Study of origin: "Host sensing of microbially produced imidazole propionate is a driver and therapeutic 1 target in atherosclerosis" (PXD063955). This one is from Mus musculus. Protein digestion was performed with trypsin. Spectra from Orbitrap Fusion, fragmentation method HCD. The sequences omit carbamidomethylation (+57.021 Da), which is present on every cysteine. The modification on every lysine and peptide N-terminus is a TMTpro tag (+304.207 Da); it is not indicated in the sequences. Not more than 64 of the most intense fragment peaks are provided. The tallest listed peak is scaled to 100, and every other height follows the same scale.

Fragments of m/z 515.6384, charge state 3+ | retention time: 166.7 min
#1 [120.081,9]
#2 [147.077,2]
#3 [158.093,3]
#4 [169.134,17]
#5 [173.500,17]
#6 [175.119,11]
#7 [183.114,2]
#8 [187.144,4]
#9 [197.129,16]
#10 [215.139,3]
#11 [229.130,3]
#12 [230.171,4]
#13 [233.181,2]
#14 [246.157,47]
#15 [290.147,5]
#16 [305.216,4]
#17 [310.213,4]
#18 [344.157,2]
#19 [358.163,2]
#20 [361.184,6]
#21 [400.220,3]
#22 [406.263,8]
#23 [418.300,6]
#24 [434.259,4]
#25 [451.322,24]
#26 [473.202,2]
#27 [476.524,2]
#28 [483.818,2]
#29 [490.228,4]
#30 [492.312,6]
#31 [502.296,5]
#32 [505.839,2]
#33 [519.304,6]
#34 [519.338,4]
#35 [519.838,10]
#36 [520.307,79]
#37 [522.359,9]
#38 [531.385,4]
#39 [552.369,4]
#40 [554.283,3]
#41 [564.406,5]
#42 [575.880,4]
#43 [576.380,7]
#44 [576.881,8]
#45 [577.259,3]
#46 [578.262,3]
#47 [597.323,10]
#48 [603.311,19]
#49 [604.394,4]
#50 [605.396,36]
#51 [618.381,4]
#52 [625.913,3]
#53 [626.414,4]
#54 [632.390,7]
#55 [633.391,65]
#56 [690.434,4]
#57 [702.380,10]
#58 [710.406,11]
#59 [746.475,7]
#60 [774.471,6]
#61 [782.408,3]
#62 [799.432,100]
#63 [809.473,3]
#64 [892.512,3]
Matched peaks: 175.119 [y1 +R] | 246.157 [y2 +A] | 361.184 [y3 +D] | 490.228 [y4 +E] | 603.311 [y5 +I] | 702.380 [y6 +V] | 799.432 [y7 +P] | 400.220 [y7²⁺] | 406.263 [b1 +T] | 520.307 [b2 +N] | 633.391 [b3 +I] | 746.475 [b4 +I] | 158.093 [y1-NH3] | 229.130 [y2-NH3] | 344.157 [y3-NH3] | 473.202 [y4-NH3] | 782.408 [y7-NH3] | 502.296 [b2-H2O] | 492.312 [a2] | 605.396 [a3] | 169.134 [PV-CO internal] | 197.129 [PV internal] | 310.213 [IPV internal] | 358.163 [IED internal] | 554.283 [PVIED internal] | 305.216 [whole tag]
Top hit: TNIIPVIEDAR (0.80); else TNIIPVLEDAR (0.20)
Precursor neutral mass: 1543.893 Da